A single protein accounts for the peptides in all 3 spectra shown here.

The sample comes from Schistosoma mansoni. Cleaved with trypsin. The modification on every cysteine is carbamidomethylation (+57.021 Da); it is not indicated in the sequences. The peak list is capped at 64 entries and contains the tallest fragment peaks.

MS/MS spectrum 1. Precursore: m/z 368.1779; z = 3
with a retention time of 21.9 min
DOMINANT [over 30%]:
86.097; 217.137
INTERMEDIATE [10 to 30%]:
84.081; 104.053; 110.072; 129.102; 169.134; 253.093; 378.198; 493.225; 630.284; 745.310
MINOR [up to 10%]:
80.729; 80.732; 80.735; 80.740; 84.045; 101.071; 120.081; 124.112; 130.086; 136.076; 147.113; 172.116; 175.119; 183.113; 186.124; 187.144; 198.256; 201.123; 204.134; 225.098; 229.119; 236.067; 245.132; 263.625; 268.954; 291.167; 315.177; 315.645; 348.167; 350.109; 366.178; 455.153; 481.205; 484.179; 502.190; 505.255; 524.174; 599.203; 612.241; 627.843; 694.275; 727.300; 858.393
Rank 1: IMLDHDSSGK
Certainty: very high
What each peak is: 86.097 imm(L/I), 217.137 a2, 129.102 y1-H2O, 84.081 imm(K-NH3), 745.310 y7, 104.053 imm(M), 630.284 y6, 493.225 y5, 110.072 imm(H), 378.198 y4, 253.093 internal-DH, 147.113 y1, 130.086 y1-NH3, 858.393 y8, 204.134 y2, 201.123 internal-LD-CO, 315.645 y6++, 245.132 b2, 727.300 y7-H2O, 291.167 y3, 481.205 internal-LDHD, 455.153 internal-DHDS, 186.124 y2-H2O, 366.178 internal-LDH, 225.098 internal-DH-CO, 229.119 internal-LD

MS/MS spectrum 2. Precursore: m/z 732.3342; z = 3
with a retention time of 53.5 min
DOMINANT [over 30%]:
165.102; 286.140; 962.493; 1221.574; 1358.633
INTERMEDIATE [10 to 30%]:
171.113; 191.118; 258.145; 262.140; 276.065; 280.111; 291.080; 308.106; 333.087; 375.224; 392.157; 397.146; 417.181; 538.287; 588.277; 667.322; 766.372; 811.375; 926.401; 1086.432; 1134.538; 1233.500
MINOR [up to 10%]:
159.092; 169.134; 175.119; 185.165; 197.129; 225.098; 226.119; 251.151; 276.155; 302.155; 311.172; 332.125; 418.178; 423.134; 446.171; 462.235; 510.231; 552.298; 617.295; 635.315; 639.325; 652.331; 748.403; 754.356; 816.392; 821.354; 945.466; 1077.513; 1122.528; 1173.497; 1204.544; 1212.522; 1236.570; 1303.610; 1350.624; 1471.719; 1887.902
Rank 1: FCDGLMIHSGDPVNNYIDK
Certainty: very high
What each peak is: 962.493 y8, 1221.574 y11, 1358.633 y12, 286.140 internal-DGL, 766.372 y6, 262.140 y2, 308.106 b2, 1134.538 y10, 171.113 internal-GL, 397.146 internal-HSGD, 538.287 y4, 280.111 a2, 417.181 internal-DGLM, 375.224 y3, 276.065 internal-CD, 333.087 internal-CDG, 588.277 internal-PVNNY, 392.157 internal-NNY, 1233.500 b11, 652.331 y5, 1471.719 y13, 446.171 internal-CDGL, 945.466 y8-NH3, 311.172 internal-PVN, 225.098 internal-HS, 423.134 b3, 302.155 internal-GLM, 251.151 internal-IH, 169.134 internal-PV-CO, 1887.902 y17, 197.129 internal-PV, 1204.544 y11-NH3, 1077.513 y9

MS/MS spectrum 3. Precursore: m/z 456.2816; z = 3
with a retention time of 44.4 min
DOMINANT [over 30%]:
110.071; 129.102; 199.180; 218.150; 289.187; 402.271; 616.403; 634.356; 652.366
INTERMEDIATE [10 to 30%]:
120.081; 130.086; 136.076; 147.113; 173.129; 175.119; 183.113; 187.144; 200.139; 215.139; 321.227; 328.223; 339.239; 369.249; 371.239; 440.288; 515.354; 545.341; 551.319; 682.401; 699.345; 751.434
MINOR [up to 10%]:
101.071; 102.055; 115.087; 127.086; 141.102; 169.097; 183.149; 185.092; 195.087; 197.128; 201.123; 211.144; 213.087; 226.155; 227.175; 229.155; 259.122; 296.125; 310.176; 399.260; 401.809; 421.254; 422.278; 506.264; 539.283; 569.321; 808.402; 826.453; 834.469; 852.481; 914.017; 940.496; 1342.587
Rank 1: KPLPDTVTILAAK
Certainty: very high
What each peak is: 616.403 y6, 652.366 b6, 129.102 y1-H2O, 402.271 y4, 634.356 b6-H2O, 218.150 y2, 289.187 y3, 200.139 y2-H2O, 187.144 internal-TI-CO, 339.239 b3, 147.113 y1, 515.354 y5, 551.319 b5, 215.139 internal-TI, 321.227 b3-H2O, 751.434 b7, 130.086 y1-NH3, 328.223 internal-TIL, 369.249 internal-ILAA, 399.260 internal-TILA, 201.123 y2-NH3, 226.155 b2, 183.149 internal-PL-CO, 197.128 internal-TI-H2O, 852.481 b8, 213.087 internal-PD, 834.469 b8-H2O, 185.092 internal-PD-CO, 211.144 internal-PL
Likely interfering peptide: LISLNGSHSIIGR, 3+, precursor 456.26. Ions: 175.119 y1, 227.175 b2, 545.341 y5, 682.401 y6, 826.453 y8, 940.496 y9

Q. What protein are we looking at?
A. 40S ribosomal protein S3 (C4Q4Q6).

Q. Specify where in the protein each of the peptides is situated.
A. FCDGLMIHSGDPVNNYIDK (154-172), IMLDHDSSGK (190-199), KPLPDTVTILAAK (204-216).

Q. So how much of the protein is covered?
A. The peptides cover 42 of the 230 residues, i.e. 18%.